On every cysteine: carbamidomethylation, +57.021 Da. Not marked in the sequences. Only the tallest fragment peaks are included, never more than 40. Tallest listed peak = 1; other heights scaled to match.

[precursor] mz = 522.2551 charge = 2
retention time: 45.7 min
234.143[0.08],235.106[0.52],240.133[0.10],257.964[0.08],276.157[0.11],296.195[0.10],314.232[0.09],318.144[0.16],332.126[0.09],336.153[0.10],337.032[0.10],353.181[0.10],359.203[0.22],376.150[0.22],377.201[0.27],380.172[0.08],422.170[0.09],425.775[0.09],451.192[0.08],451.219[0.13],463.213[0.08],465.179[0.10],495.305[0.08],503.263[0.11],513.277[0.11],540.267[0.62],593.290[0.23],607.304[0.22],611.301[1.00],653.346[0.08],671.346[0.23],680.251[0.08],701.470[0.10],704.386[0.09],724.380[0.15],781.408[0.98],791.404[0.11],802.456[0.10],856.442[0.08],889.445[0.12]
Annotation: 276.157 y2 +EK, 377.201 y3 +T, 540.267 y4 +Y, 611.301 y5 +A, 724.380 y6 +L, 781.408 y7 +G, 593.290 y5-18, 235.106 a2, 318.144 int AYT-18, 336.153 int AYT
Candidate: DFGLAYTEK
Confidence in the match: 0.99
Formula: C48H70N10O16
Theoretical neutral mass: 1042.4971 Da
Error: -1.4 ppm
Intensity explained: 55%
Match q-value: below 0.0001
Precursor neutral mass: 1042.496 Da
Order not fixed by the main ion series: D1-F2, E8-K9

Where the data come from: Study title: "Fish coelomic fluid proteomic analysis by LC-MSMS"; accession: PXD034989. Digest: trypsin. Spectra from timsTOF Pro.